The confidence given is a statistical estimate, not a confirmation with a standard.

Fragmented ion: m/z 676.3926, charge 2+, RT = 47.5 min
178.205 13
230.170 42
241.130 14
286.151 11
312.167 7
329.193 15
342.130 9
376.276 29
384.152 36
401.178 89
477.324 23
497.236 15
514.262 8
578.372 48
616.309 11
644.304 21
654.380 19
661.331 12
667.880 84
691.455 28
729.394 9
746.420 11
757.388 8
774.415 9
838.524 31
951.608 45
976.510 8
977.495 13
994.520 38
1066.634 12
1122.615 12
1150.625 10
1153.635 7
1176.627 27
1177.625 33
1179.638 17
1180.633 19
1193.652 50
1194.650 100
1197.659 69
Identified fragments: whole tag (230.170) | b2 (286.151) | y1 (376.276) | b3-NH3 (384.152) | b3 (401.178) | y2 (477.324) | b4-NH3 (497.236) | b4 (514.262) | y3 (578.372) | b5-NH3 (644.304) | b5 (661.331) | precursor-NH3++ (667.880) | y4 (691.455) | a6 (746.420) | b6-NH3 (757.388) | b6 (774.415) | y5 (838.524) | y6 (951.608) | b8 (976.510) | y7 (1066.634)
Candidate sequences:
  REDLFITTK(tmt) - moderate
  REDIFLTTK(tmt) - very weak
Observed mass: 1350.771 Da

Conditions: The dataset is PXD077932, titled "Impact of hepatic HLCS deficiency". The sample was prepared from Mus musculus. Protein cleavage by trypsin. Spectra were acquired by HCD fragmentation; the instrument was Orbitrap Fusion Lumos.